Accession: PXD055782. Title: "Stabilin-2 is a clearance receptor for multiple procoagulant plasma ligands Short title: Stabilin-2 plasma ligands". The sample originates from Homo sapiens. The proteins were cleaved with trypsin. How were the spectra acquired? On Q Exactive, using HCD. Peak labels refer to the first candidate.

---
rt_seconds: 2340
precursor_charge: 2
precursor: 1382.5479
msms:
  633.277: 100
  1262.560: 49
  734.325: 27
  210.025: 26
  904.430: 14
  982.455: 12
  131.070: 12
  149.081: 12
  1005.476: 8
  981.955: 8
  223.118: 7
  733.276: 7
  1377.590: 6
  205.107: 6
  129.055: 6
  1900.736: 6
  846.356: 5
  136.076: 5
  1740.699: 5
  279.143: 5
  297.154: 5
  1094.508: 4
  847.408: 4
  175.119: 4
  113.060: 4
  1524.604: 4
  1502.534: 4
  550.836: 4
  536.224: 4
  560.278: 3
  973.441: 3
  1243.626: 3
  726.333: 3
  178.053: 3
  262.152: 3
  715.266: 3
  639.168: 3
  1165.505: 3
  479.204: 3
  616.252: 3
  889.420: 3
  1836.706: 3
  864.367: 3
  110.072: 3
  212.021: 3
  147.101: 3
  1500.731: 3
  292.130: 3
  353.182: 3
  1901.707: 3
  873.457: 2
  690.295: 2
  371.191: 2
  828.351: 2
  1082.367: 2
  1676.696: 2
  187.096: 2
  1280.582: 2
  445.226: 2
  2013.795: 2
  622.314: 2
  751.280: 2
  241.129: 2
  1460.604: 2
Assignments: 136.076 = imm Y, 175.119 = y1, 262.152 = y2, 292.130 = b3, 479.204 = y4, 536.224 = y5, 616.252 = y6-17, 633.277 = y6, 733.276 = b8-18, 734.325 = y7, 751.280 = b8, 846.356 = b9-18, 847.408 = y8, 864.367 = b9, 904.430 = y9, 1005.476 = y10, 1165.505 = y11, 1262.560 = y12, 1377.590 = y13, 1502.534 = b14, 1524.604 = y14, 1676.696 = y16-64, 1740.699 = y16, 1900.736 = y17, 2013.795 = y18
Ranked matches:
* AGYEGDGTLC[Carbamidomethyl]SEM[Oxidation]DPC[Carbamidomethyl]TGLTPGGC[Carbamidomethyl]SR (99%)
Mods: carbamidomethylation on C10, oxidation on M13, carbamidomethylation on C16 and carbamidomethylation on C24
Calculated mass: 2763.0881 Da
Bond coverage: 17 of 25
Protein: Stabilin-2 (STAB2, Q8WWQ8)
Protein positions: 856-881
Precursor neutral mass: 2763.081 Da
Residues whose order the peaks leave open: A1-Y3, E4-T8, S11-E12, G23-C24